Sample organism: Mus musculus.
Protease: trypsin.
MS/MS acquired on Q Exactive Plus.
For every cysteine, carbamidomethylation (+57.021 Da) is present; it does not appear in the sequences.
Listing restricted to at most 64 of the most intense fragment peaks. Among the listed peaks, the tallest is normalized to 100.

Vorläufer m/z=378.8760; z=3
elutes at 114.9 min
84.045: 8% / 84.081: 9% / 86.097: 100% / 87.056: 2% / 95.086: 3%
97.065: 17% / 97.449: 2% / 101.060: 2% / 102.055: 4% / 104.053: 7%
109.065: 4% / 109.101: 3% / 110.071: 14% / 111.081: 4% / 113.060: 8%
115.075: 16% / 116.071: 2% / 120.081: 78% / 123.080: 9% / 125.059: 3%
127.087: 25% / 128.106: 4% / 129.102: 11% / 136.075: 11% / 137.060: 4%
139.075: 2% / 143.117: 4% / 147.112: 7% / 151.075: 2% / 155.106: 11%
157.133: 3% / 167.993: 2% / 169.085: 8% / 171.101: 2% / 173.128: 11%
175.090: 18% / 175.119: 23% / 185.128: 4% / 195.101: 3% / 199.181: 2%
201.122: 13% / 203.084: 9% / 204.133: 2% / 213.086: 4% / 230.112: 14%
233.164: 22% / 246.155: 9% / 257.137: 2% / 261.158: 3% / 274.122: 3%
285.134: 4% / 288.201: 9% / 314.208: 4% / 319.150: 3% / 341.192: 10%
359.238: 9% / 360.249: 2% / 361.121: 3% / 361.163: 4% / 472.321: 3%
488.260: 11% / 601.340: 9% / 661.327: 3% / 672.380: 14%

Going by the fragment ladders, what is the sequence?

Taking the precursor at m/z 378.8760 with its charge of 3+, we get a neutral mass of 1133.606 Da.

Starting from water plus a proton (19.018), the y series reads from the C-terminus:
y1 147.112: +128.094 = K
y2 204.133: +57.021 = G
y3 341.192: +137.059 = H
y4 488.260: +147.068 = F
y5 601.340: +113.080 = L/I
y6 672.380: +71.040 = A
The gap from the last y ion to the whole peptide (MH+) is 462.23, which corresponds to a gap (residues unknown)

Sequence with mass gaps: {462.23}ALFHGK. L stands for leucine or isoleucine, which have the same mass.

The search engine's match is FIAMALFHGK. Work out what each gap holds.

462.23 = FIAM (calculated 462.230)
Calculated mass 1133.606 Da; observed 1133.606 Da.

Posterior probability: 99%
Fragment annotation:
84.081 → imm K-NH3
86.097 → imm L/I
104.053 → imm M
110.071 → imm H
120.081 → imm F
129.102 → y1-H2O
147.112 → y1
157.133 → internal IA-CO
171.101 → y3 2+
175.090 → internal AM-CO
185.128 → internal IA
203.084 → internal AM
204.133 → y2
233.164 → a2
257.137 → internal FH-CO
261.158 → b2
274.122 → internal AMA
285.134 → internal FH
341.192 → y3
488.260 → y4
601.340 → y5
672.380 → y6